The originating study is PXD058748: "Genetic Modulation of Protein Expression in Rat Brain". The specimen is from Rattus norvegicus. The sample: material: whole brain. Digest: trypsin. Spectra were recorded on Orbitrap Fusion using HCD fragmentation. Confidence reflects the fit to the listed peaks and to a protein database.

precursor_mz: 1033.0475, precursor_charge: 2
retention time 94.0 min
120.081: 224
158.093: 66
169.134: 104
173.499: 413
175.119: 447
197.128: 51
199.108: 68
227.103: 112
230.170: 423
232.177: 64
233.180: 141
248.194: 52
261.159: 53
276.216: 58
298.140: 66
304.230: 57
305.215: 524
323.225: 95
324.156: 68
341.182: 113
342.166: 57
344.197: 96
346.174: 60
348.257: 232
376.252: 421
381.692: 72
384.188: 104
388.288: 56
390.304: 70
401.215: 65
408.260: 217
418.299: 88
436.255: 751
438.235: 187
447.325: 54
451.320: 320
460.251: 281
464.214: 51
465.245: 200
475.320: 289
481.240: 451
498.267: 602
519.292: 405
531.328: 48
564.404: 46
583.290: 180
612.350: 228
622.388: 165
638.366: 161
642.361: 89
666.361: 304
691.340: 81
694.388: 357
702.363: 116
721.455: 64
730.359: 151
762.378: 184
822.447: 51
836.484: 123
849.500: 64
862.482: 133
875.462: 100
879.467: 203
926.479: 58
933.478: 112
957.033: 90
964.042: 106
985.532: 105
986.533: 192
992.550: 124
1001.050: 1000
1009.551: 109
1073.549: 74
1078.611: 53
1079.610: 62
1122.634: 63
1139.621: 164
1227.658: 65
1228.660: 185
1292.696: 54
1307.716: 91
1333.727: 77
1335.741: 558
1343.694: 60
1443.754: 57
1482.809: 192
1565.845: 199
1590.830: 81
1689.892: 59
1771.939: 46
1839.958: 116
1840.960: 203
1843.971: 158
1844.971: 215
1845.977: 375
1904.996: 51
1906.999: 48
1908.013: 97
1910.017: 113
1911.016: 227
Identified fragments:
Imm-F 120.081
y1-NH3 158.093
y1 175.119
intact tag 305.215
int(PPE) 324.156
int(FPV) 344.197
y3-NH3 384.188
y3 401.215
a1 408.260
b1 436.255
y4-NH3 481.240
y4 498.267
b2-CH4SO 519.292
b2 583.290
int(PVFLGQ) 642.361
b3-CH4SO 666.361
y6 694.388
a3 702.363
b3 730.359
y7 822.447
b5-CH4SO 862.482
y8 879.467
b5 926.479
y9 992.550
parent-CH4SO²⁺ 1001.050
b6-CH4SO 1009.551
b6 1073.549
b7-CH4SO 1122.634
y10 1139.621
b9-CH4SO 1307.716
y12 1335.741
y13 1482.809
y14-CH4SO 1565.845
Candidate sequences:
1. [TMTpro]-MM[Oxidation]FPVFLGQPVPPER, probability 98%
PTMs: a TMTpro tag on the N-terminus and oxidation on M2 | Formula: C90[13C]7H150N20[15N]2O23S2 | Precursor mass error: -2.7 ppm | Intensity explained: 49% | Bonds covered: 11 of 14 | Source protein: glutathione transferase (Gstt3, A0A8I6GKZ0) | Residues: 175-189 | Organism: Rattus norvegicus | Precursor neutral mass: 2064.080 Da